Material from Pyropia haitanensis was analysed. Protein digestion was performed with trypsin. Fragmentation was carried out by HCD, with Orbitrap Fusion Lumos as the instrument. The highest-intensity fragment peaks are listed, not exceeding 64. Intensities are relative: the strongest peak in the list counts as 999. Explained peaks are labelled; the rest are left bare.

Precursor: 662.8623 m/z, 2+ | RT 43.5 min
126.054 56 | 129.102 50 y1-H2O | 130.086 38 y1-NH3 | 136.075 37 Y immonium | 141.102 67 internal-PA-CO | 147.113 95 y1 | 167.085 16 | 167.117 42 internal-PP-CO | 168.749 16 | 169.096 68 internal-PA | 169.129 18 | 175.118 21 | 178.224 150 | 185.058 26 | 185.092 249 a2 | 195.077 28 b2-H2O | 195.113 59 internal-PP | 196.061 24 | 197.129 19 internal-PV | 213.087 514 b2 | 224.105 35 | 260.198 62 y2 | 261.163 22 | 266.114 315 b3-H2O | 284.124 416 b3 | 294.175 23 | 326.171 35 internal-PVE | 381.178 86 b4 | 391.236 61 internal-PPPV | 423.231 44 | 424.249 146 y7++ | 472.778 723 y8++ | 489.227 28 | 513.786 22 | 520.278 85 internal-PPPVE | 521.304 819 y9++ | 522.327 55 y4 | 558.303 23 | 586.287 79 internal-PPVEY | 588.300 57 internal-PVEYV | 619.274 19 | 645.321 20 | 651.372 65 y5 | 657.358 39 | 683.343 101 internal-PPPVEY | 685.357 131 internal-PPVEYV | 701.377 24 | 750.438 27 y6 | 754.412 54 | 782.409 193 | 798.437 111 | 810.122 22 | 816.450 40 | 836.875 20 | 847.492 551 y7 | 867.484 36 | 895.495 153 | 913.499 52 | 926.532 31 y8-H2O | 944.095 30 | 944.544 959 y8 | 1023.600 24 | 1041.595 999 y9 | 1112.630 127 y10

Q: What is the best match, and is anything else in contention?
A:
1) DPAPPPVEYVLK - 99%